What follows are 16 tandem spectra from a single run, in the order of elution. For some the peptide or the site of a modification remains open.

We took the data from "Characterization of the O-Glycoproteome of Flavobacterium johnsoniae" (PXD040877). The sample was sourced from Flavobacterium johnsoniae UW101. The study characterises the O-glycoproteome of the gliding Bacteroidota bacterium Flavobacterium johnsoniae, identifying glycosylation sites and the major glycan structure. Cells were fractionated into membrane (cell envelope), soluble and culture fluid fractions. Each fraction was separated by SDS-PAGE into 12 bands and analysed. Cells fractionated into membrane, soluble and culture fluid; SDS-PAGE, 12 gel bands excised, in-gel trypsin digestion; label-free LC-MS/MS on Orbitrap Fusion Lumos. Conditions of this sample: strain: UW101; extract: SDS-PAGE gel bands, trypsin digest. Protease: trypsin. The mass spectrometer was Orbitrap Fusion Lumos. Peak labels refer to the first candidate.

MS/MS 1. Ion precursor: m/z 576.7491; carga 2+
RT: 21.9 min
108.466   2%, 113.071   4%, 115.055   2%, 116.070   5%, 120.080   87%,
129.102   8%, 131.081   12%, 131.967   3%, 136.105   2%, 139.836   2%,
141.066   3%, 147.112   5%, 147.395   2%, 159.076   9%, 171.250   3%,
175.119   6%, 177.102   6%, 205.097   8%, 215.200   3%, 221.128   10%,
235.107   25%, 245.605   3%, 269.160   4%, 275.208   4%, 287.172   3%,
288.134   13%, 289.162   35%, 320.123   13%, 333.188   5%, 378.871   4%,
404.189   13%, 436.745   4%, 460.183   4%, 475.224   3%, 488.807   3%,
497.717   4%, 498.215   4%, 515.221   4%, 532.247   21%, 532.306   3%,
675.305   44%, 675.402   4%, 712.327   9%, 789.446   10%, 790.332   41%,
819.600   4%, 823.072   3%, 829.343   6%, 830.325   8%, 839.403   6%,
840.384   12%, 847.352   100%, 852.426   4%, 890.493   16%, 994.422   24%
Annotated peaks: 120.080 is immonium F; 131.081 is a2; 141.066 is b2-H2O; 159.076 is b2; 175.119 is y1; 177.102 is int. FG-CO; 205.097 is int. FG; 288.134 is b3-H2O; 289.162 is y2; 320.123 is int. FGD; 404.189 is y3; 460.183 is b5-H2O; 497.717 is y8++; 498.215 is y8++ 13C; 515.221 is y4-NH3; 532.247 is y4; 675.305 is y5; 790.332 is y6; 829.343 is y7-H2O; 830.325 is y7-NH3; 847.352 is y7; 994.422 is y8
Sequence: GTFGDE(+14.02)QDNR, probability 0.90
Protein match: Uncharacterized protein (Fjoh_2059, A5FI83); Observed mass: 1151.484 Da; Stretches of unproven order: G1-T2

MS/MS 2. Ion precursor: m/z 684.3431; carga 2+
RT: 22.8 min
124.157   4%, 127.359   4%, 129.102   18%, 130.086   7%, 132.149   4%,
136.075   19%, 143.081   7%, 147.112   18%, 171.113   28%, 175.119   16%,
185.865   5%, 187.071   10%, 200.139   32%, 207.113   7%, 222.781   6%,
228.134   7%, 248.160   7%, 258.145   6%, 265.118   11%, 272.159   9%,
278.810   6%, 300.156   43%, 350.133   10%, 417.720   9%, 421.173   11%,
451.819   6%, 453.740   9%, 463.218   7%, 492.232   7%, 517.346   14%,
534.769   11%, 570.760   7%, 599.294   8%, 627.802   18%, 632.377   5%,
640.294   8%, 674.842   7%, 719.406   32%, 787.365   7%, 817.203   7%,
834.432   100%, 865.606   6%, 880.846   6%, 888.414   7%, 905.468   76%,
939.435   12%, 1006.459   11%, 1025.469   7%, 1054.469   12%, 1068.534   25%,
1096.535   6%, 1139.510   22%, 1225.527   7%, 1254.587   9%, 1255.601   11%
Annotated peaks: 136.075 is immonium Y; 171.113 is b2; 175.119 is y1; 187.071 is int. GE; 272.159 is a3; 300.156 is b3; 350.133 is int. GEY; 417.720 is y7++; 421.173 is int. GEYA; 463.218 is b4; 517.346 is y4; 534.769 is y9++; 599.294 is y10++; 627.802 is y11++; 632.377 is y5; 719.406 is y6; 834.432 is y7; 905.468 is y8; 1068.534 is y9; 1254.587 is y11; 1255.601 is y11 13C
Sequence: LGEYAN(+0.98)SDTIKR, probability 0.99
Protein match: Uncharacterized protein (Fjoh_2067, A5FI73); Observed mass: 1366.672 Da; Stretches of unproven order: T9-K11

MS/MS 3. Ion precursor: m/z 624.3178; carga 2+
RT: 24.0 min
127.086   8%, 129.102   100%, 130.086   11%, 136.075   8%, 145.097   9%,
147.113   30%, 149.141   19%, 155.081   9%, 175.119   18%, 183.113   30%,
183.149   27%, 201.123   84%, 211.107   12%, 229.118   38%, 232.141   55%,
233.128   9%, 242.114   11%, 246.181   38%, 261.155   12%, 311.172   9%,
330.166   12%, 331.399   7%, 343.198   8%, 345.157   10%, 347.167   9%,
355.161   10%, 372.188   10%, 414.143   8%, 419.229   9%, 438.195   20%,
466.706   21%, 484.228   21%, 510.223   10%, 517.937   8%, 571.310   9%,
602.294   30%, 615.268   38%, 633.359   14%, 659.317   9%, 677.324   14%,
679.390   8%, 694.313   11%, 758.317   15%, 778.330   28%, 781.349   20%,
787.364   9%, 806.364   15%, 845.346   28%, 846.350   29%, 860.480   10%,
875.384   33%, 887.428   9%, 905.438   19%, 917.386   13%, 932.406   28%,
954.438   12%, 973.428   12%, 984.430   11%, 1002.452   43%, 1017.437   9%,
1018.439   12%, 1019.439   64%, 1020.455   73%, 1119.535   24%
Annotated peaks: 129.102 is y1-H2O; 130.086 is y1-NH3; 147.113 is y1; 246.181 is y2; 330.166 is y6-H2O++; 343.198 is b3; 571.310 is b5; 602.294 is y5-H2O; 659.317 is y6-H2O; 677.324 is y6; 806.364 is y7; 887.428 is b8; 905.438 is y8; 1002.452 is b9; 1020.455 is y9; 1119.535 is y10
Sequence: KVDVEGW(+15.99)GDVK, probability 0.70
Observed mass: 1246.621 Da

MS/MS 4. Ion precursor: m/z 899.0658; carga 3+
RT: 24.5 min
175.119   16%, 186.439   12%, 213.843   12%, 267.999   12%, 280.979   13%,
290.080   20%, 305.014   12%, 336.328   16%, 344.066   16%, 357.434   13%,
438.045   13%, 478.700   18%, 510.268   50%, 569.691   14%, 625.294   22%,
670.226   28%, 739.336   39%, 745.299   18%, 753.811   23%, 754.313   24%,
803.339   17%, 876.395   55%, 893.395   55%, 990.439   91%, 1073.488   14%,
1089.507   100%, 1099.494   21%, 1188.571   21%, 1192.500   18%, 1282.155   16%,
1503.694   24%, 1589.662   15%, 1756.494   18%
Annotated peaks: 175.119 is y1; 290.080 is b2; 510.268 is y4; 625.294 is y5; 670.226 is b5; 739.336 is y6; 745.299 is b12-NH3++; 753.811 is b12++; 754.313 is b12++ 13C; 803.339 is b13++; 876.395 is y7; 990.439 is y8; 1089.507 is y9; 1188.571 is y10; 1503.694 is y13
Sequence: C(+57.02)EEHNKYMVSNNVVNHNDFTSR at M+1, probability 0.99
Protein match: Allergen V5/Tpx-1 family protein (Fjoh_4541, A5FB75); Observed mass: 2694.176 Da (M+1 peak); Stretches of unproven order: C1-E2, E3-N5, K6-V9, S10-N12, F19-S21

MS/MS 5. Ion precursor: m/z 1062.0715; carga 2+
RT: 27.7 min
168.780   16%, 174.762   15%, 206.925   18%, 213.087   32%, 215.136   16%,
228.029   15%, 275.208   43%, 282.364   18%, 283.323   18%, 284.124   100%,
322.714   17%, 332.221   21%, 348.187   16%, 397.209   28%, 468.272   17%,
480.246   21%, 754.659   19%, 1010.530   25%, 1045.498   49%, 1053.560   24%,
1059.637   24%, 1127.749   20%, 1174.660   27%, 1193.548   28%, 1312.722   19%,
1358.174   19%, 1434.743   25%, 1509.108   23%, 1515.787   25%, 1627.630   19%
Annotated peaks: 213.087 is b2; 275.208 is y2; 284.124 is b3; 397.209 is b4; 480.246 is b5-H2O; 1053.560 is precursor-NH3++; 1059.637 is y9; 1174.660 is y10; 1193.548 is b11; 1434.743 is b13; 1515.787 is b14-H2O
Sequence: (+26.02)-EGAITSLNHDEIKVTVDKK, probability 0.40
Observed mass: 2122.128 Da

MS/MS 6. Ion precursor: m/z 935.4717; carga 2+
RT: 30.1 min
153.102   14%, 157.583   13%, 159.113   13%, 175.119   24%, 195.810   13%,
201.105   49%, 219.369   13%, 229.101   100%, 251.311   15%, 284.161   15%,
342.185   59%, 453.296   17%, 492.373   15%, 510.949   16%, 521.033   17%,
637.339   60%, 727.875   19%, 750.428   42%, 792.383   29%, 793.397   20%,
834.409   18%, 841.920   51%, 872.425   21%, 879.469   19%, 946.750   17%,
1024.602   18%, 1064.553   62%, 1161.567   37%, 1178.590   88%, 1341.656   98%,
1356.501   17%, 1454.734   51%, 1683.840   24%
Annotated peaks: 159.113 is a2; 175.119 is y1; 201.105 is int. PM-CO; 229.101 is int. PM; 284.161 is b3; 342.185 is int. PMI; 637.339 is y5; 727.875 is y12++; 750.428 is y6; 793.397 is y13++; 841.920 is y14++; 879.469 is y7; 1064.553 is y9; 1161.567 is y10-NH3; 1178.590 is y10; 1341.656 is y11; 1454.734 is y12
Sequence: SVPMIYNGQEIGYNKR at M+1, probability 0.99
Protein match: Candidate alpha glycosidase Glycoside hydrolase family 13 (Fjoh_1210, A5FKM1); Observed mass: 1868.929 Da (M+1 peak); Stretches of unproven order: S1-V2, G8-Q9, G12-K15

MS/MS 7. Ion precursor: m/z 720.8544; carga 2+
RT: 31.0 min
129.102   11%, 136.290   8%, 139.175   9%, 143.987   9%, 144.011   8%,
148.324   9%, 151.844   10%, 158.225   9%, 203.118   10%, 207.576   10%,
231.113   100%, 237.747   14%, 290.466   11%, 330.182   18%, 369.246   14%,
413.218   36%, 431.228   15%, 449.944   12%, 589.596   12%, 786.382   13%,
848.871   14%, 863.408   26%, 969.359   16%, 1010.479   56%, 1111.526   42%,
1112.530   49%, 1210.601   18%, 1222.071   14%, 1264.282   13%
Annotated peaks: 129.102 is y1-H2O; 203.118 is a2; 231.113 is b2; 330.182 is b3; 413.218 is b4-H2O; 431.228 is b4; 863.408 is y7; 1010.479 is y8; 1111.526 is y9; 1112.530 is y9 13C; 1210.601 is y10
Sequence: (+26.02)-FGVTFSEQDKEK, probability 0.40
Observed mass: 1439.694 Da

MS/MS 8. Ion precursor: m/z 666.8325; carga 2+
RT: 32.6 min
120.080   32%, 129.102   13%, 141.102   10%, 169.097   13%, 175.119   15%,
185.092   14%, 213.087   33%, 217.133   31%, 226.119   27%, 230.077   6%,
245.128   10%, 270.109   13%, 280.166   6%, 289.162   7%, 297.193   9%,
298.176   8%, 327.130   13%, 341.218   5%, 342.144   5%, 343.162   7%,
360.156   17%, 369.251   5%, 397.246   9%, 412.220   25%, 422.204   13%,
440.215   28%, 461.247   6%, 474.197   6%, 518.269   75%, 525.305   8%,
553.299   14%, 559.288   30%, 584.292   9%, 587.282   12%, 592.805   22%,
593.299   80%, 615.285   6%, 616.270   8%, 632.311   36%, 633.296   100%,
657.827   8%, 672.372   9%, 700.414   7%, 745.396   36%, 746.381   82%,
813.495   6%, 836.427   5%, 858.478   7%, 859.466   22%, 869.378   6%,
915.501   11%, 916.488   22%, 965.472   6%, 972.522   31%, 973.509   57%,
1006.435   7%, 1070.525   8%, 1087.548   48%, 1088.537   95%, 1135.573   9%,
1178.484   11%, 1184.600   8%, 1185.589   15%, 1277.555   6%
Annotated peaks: 120.080 is immonium F; 175.119 is y1; 185.092 is int. PD-CO; 213.087 is int. PD; 217.133 is a2; 230.077 is int. DGG; 245.128 is b2; 270.109 is int. PDG; 289.162 is y2; 327.130 is int. PDGG; 341.218 is int. GGLI; 342.144 is b3-H2O; 343.162 is int. DGGL; 360.156 is b3; 440.215 is int. PDGGL; 461.247 is y4; 474.197 is b5; 518.269 is y5; 553.299 is int. PDGGLI; 559.288 is a6; 584.292 is y12-H2O++; 587.282 is b6; 593.299 is y12++; 615.285 is y6-H2O; 616.270 is y6-NH3; 633.296 is y6; 657.827 is precursor-H2O++; 746.381 is y7; 859.466 is y8; 916.488 is y9; 973.509 is y10; 1070.525 is y11-H2O; 1088.537 is y11; 1185.589 is y12
Sequence: FPDGGLIN(+0.98)GATNR, probability 0.98
Protein match: Two component regulator three Y domain protein (Fjoh_0602, A5FMD2); Observed mass: 1331.650 Da; Stretches of unproven order: A10-T11

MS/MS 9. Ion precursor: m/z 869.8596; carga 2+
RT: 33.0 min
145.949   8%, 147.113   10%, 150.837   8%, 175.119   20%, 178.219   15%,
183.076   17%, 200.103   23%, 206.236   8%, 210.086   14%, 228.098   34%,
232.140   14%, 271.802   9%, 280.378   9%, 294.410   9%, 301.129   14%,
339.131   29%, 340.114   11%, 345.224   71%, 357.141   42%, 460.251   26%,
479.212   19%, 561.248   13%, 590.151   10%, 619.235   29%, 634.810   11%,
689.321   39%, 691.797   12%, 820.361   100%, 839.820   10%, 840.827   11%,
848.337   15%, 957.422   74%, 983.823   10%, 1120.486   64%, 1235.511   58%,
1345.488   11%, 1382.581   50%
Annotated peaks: 175.119 is y1; 200.103 is a2; 210.086 is b2-H2O; 228.098 is b2; 232.140 is y2; 301.129 is int. YH; 339.131 is b3-H2O; 340.114 is b3-NH3; 345.224 is y3; 357.141 is b3; 460.251 is y4; 479.212 is y8++; 619.235 is b5; 689.321 is y6; 691.797 is y11++; 820.361 is y7; 957.422 is y8; 1120.486 is y9; 1235.511 is y10; 1382.581 is y11
Sequence: (+26.02)-NSEFDYHMNDDLGR, probability 0.90
Protein match: 4Fe-4S ferredoxin, iron-sulfur binding domain protein (Fjoh_1635, A5FJF2); Observed mass: 1737.705 Da; Stretches of unproven order: N1-S2, N9-D10

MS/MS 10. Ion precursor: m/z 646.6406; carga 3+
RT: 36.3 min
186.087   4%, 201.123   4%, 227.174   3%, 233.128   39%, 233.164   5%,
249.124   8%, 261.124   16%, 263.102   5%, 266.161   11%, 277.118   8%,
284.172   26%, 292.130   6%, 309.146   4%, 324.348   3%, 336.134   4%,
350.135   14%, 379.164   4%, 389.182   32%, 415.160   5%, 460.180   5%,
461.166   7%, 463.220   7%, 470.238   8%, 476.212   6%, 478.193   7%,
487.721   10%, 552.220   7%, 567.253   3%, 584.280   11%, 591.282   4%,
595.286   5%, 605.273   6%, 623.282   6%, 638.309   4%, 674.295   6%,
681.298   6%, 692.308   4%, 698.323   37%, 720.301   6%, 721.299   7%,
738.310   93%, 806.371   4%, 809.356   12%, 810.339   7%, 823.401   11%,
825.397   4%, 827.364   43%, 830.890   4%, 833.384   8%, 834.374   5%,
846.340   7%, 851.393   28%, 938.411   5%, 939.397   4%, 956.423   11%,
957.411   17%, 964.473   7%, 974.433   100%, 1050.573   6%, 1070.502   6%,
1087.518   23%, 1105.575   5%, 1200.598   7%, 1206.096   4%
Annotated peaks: 227.174 is int. II; 233.128 is a2; 249.124 is int. FE-CO; 261.124 is b2; 263.102 is int. FD; 266.161 is y2-H2O; 277.118 is int. FE; 284.172 is y2; 292.130 is int. YQ; 350.135 is int. SFD; 379.164 is int. YQS; 389.182 is b3; 415.160 is int. ENNG; 463.220 is int. SFDI; 470.238 is y4; 476.212 is b4; 478.193 is int. QSFD; 487.721 is y8++; 567.253 is y5-NH3; 584.280 is y5; 595.286 is a5; 605.273 is b5-H2O; 623.282 is b5; 681.298 is y6-NH3; 698.323 is y6; 720.301 is b6-H2O; 738.310 is b6; 809.356 is y7-H2O; 810.339 is y7-NH3; 823.401 is a7; 827.364 is y7; 830.890 is y14-NH3++; 833.384 is b7-H2O; 834.374 is b7-NH3; 851.393 is b7; 956.423 is y8-H2O; 957.411 is y8-NH3; 964.473 is b8; 974.433 is y8; 1087.518 is y9; 1200.598 is y10
Sequence: PYQSFDIIFENNGEHK, probability 0.99
Protein match: Two component regulator three Y domain protein (Fjoh_0602, A5FMD2); Observed mass: 1936.900 Da; Stretches of unproven order: P1-Y2, G13-E14, H15-K16

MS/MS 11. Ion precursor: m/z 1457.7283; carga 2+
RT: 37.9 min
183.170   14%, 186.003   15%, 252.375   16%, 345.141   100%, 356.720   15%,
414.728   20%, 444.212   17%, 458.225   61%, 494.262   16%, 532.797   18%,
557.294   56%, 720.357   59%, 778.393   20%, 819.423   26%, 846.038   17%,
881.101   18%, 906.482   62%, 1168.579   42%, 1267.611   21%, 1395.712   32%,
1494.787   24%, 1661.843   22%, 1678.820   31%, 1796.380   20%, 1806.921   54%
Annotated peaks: 345.141 is b3; 458.225 is b4; 557.294 is b5; 720.357 is b6; 819.423 is b7; 906.482 is y8; 1168.579 is y10; 1395.712 is y12; 1494.787 is y13; 1806.921 is y16
Sequence: TDQLVYVSSNPSQVNIFDSNTESLKK at M+1, probability 0.90
Protein match: Hypothetical lipoprotein (Fjoh_1394, A5FK45); Observed mass: 2913.442 Da (M+1 peak); Stretches of unproven order: T1-Q3, S8-N10, P11-Q13, N15-I16, F17-D18, S19-K26

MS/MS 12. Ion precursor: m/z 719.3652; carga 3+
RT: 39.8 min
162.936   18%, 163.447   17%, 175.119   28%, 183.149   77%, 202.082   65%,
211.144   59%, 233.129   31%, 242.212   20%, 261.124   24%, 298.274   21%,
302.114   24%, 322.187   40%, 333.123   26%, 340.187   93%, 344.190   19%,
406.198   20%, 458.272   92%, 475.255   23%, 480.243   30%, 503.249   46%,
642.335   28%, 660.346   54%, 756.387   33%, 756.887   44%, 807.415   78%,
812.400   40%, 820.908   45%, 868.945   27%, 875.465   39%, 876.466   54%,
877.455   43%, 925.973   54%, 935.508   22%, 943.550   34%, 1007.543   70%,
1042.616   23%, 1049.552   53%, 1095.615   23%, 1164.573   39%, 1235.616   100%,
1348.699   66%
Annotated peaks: 175.119 is y1; 183.149 is int. PL-CO; 211.144 is int. PL; 233.129 is int. YP-CO; 261.124 is int. YP; 340.187 is int. PLE; 344.190 is y3-NH3; 406.198 is int. LEY; 458.272 is y4; 503.249 is int. YPLE; 642.335 is y5-H2O; 660.346 is y5; 756.387 is y12++; 756.887 is y12++ 13C; 807.415 is y6; 812.400 is y13-NH3++; 820.908 is y13++; 877.455 is y14++; 925.973 is y15++; 935.508 is y7; 1049.552 is y8; 1164.573 is y9; 1235.616 is y10; 1348.699 is y11
Sequence: AAYPLEYIADNKFW(+15.99)PSVR, probability 0.75
Observed mass: 2155.074 Da

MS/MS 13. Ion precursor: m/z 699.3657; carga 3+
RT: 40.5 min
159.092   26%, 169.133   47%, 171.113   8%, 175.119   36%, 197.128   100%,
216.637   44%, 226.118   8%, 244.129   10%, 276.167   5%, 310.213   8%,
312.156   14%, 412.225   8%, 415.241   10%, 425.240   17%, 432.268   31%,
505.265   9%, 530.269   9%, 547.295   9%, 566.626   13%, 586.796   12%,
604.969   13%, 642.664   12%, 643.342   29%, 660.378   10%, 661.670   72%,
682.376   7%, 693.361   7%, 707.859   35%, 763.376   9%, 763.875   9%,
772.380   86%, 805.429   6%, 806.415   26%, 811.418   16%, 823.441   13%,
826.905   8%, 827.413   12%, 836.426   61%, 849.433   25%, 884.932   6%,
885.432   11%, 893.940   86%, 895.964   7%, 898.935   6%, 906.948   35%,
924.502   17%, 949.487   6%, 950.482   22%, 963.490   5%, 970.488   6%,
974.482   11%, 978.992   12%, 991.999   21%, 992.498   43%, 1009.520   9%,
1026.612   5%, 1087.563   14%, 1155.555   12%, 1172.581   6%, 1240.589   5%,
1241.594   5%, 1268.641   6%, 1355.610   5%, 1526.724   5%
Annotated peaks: 159.092 is immonium W; 169.133 is a2; 171.113 is int. GI; 175.119 is y1; 197.128 is b2; 216.637 is y3++; 244.129 is int. DK; 310.213 is b3; 412.225 is y6++; 415.241 is y3-NH3; 425.240 is b4; 432.268 is y3; 505.265 is y7++; 530.269 is y4-NH3; 547.295 is y4; 586.796 is y8++; 643.342 is y9++; 660.378 is y5; 682.376 is b6; 693.361 is precursor-H2O+++; 707.859 is y10++; 763.376 is y11-H2O++; 763.875 is y11-H2O++ 13C; 772.380 is y11++; 805.429 is y6-H2O; 806.415 is y6-NH3; 811.418 is b7; 823.441 is y6; 836.426 is y12++; 884.932 is y13-H2O++; 885.432 is y13-NH3++; 893.940 is y13++; 924.502 is b8; 950.482 is y14++; 970.488 is y15-NH3++; 978.992 is y15++; 992.498 is y7-NH3; 1009.520 is y7; 1087.563 is b9; 1155.555 is y8-NH3; 1172.581 is y8; 1268.641 is y9-NH3; 1526.724 is y11-NH3
Sequence: (+26.02)-LGIDKEELYWYLDTRR, probability 0.90
Protein match: Asparagine--tRNA ligase (asnC, A5FME6); Observed mass: 2095.075 Da; Stretches of unproven order: T14-R15

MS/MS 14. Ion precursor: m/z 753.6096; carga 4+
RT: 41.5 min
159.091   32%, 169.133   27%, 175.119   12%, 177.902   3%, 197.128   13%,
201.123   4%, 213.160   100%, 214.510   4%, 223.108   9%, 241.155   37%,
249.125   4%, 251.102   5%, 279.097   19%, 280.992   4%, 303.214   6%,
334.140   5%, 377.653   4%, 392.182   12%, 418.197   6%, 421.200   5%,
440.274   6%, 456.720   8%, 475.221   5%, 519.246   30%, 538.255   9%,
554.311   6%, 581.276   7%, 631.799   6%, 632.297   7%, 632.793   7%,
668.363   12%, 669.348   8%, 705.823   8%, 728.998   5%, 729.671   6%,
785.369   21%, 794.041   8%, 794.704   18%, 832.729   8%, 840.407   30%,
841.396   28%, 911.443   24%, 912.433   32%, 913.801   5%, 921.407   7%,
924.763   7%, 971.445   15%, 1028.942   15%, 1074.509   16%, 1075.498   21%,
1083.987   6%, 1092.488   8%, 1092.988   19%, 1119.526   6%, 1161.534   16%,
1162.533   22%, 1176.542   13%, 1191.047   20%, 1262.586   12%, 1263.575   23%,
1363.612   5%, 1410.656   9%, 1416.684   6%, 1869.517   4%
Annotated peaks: 159.091 is immonium W; 169.133 is int. PV-CO; 175.119 is y1; 197.128 is int. PV; 213.160 is a2; 223.108 is int. SY-CO; 241.155 is b2; 249.125 is int. FT; 251.102 is int. SY; 279.097 is int. YD; 303.214 is y2; 392.182 is int. LYD; 440.274 is y3; 519.246 is b4; 554.311 is y4; 581.276 is y10++; 631.799 is y11++; 632.297 is y11++ 13C; 632.793 is y11++ 13C2; 668.363 is y5; 794.041 is y20+++; 840.407 is y7; 911.443 is y8; 1074.509 is y9; 1083.987 is y18-NH3++; 1092.488 is y18++; 1092.988 is y18++ 13C; 1161.534 is y10; 1162.533 is y10 13C; 1262.586 is y11; 1410.656 is b24-NH3++; 1416.684 is b12
Sequence: (+26.02)-TLYDIPVKDTEDWFTSYAGDNNHKR, probability 0.80
Observed mass: 3010.409 Da

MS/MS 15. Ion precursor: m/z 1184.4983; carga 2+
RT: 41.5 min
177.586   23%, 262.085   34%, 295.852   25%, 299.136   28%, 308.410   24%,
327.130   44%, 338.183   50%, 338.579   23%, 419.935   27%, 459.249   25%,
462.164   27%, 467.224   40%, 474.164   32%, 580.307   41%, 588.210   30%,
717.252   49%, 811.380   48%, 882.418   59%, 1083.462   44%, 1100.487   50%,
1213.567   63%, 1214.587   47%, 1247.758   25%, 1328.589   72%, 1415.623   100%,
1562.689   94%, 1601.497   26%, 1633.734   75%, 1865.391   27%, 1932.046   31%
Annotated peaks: 262.085 is int. M(+15.99)N; 327.130 is b4-H2O; 338.183 is y2; 462.164 is int. AM(+15.99)NE; 467.224 is y3; 474.164 is b5-H2O; 580.307 is y4; 588.210 is b6-H2O; 717.252 is b7-H2O; 811.380 is y6; 882.418 is y7; 1083.462 is y8-NH3; 1100.487 is y8; 1213.567 is y9; 1328.589 is y10; 1415.623 is y11; 1562.689 is y12; 1633.734 is y13
Sequence: ESGAM(+15.99)NEAFSDIW(+31.99)AAC(+57.02)IEYR, probability 0.90
Protein match: Peptidase family M4, thermolysin (Fjoh_0886, A5FLJ5); Observed mass: 2366.982 Da; Stretches of unproven order: E1-E7, A15-C16, Y19-R20

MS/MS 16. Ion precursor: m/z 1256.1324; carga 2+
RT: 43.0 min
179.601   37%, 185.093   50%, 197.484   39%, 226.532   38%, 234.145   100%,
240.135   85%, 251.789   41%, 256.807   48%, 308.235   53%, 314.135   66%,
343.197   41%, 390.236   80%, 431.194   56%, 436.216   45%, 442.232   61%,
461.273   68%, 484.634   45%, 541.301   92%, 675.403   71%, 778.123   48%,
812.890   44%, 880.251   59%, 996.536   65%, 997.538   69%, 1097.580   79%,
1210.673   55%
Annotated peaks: 185.093 is b2; 234.145 is y2; 314.135 is b3; 343.197 is int. TIAG; 390.236 is y4; 442.232 is b4; 461.273 is y5; 541.301 is b5; 675.403 is y7; 996.536 is y10; 997.538 is y10 13C; 1097.580 is y11; 1210.673 is y12
Sequence: (+26.02)-SAEKVNETTWELTGTYTIAGVSK, probability 0.80
Observed mass: 2510.250 Da